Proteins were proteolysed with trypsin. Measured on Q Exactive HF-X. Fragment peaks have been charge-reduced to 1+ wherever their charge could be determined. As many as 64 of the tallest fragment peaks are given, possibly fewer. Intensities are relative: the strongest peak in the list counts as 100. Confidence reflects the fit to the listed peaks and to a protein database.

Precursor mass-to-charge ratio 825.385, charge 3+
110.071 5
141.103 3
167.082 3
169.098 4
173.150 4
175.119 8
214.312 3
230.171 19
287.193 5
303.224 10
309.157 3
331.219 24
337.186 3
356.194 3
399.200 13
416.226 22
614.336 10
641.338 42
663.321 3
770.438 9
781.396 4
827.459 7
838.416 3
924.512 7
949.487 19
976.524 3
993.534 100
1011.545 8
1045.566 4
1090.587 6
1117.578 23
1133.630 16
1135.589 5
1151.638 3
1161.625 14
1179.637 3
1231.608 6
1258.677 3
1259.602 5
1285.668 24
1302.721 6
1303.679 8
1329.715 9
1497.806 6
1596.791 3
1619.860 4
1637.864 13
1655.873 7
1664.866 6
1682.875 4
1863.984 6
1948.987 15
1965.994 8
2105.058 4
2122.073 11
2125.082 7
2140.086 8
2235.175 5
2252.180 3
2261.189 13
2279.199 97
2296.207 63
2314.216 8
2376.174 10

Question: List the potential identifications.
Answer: {"[+229.1629]-TPADRGPS[+79.9663]PAPAPAAS[+79.9663]PQPGSR": 0.99}

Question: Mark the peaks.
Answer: b8-H3PO4 (993.534); y6 (641.338); b1 (331.219); y14-H3PO4 (1285.668); y12-H3PO4 (1117.578); y4 (416.226); y10-H3PO4 (949.487); whole tag (230.171); b10-H3PO4 (1161.625); y4-NH3 (399.200); a1 (303.224); b4 (614.336); b5 (770.438); b12-H3PO4 (1329.715); y1 (175.119); b6 (827.459); b7 (924.512); a10 (1231.608); b14-H3PO4 (1497.806); b9-H3PO4 (1090.587); b10 (1259.602); y8-H3PO4 (781.396); internal PA (169.098); internal PA-CO (141.103); internal PAPA (337.186); b11-H3PO4 (1258.677)

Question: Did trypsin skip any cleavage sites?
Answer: 1; cleavage was missed after R5.

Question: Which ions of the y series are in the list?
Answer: y1, y4 and y6.